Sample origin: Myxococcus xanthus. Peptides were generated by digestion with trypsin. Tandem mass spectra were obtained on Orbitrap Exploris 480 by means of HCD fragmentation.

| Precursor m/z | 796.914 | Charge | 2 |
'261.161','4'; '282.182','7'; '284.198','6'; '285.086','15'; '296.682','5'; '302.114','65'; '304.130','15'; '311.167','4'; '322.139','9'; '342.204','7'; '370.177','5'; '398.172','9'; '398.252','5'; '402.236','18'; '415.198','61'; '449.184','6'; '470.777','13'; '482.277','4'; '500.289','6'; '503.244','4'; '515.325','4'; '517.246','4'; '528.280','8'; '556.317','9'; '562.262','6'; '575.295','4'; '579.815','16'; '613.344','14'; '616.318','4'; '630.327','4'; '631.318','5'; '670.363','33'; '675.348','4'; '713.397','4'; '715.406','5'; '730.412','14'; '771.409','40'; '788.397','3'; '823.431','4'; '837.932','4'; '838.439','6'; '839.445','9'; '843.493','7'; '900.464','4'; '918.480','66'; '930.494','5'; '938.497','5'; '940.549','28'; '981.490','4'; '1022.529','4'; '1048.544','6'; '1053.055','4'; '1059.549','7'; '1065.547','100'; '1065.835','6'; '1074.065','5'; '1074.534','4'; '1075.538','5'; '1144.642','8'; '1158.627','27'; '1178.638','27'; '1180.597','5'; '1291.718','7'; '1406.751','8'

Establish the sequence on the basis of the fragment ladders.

A precursor at m/z 796.914 with charge 2+ means a neutral mass of 1591.813 Da.

y ladder, starting at 19.018 for water plus a proton, read from the C-terminus:
y? 556.317: +537.299 = an unassigned stretch
y? 613.344: +57.027 = G
y? 670.363: +57.019 = G
y? 771.409: +101.046 = T
y? 918.480: +147.071 = F
y? 1065.547: +147.067 = F
y? 1178.638: +113.091 = L/I
y? 1291.718: +113.080 = L/I
y? 1406.751: +115.033 = D
The last y ion falls 186.07 short of MH+, which corresponds to W

Take a proton (1.007) as the start and read the b series from the N-terminus:
b2 302.114: +301.107 = a gap that could be D + W
b3 415.198: +113.084 = L/I
b4 528.280: +113.082 = L/I
b5 675.348: +147.068 = F

These steps get as far as WDLLFFTGG<537.299>, leaving the gaps open. L is written for L/I.

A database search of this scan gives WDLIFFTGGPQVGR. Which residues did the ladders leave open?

The gap of 537.299 is PQVGR, calculated 537.302.
The peptide's calculated mass is 1591.815 Da.

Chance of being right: 99%
Peaks accounted for: internal IF 261.161, b_2 302.114, internal DLI 342.204, b_3 415.198, a_4 500.289, b_4 528.280, y_5 556.317, y_6 613.344, y_7 670.363, b_5 675.348, y_8 771.409, parent-NH3++ 788.397, y_9-H2O 900.464, y_9 918.480, y_10 1065.547, y_11 1178.638, y_12 1291.718, y_13 1406.751